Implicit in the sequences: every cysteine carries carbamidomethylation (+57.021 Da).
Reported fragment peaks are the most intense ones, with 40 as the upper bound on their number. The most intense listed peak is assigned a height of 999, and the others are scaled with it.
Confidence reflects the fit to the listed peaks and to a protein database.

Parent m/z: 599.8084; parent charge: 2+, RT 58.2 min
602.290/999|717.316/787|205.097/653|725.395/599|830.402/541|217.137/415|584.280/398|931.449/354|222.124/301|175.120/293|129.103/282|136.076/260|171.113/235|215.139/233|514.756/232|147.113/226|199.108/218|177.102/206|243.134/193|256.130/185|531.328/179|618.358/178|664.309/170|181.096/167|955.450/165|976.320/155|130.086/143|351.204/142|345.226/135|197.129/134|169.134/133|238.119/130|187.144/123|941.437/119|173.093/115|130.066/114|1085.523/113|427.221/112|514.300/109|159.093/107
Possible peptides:
1) LGPTLDP(+15.99)ANER, probability 0.70
Observed mass: 1197.602 Da
Assigned peaks:
mz,ion
171.113,b2
175.120,y1
238.119,internal GPT-H2O
256.130,internal GPT
351.204,b4-H2O
427.221,internal PTLD
514.756,y9²⁺
584.280,y5-H2O
602.290,y5
717.316,y6
830.402,y7
931.449,y8
1085.523,y10

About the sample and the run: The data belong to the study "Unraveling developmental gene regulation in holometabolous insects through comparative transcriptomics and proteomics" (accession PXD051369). The sample was taken from Bombyx mori. Experimental condition: material: whole animal; time: egg, freshly laid (white); stage: egg. Enzyme: trypsin. The mass spectrometer used was Orbitrap Exploris 480, with HCD as the fragmentation method.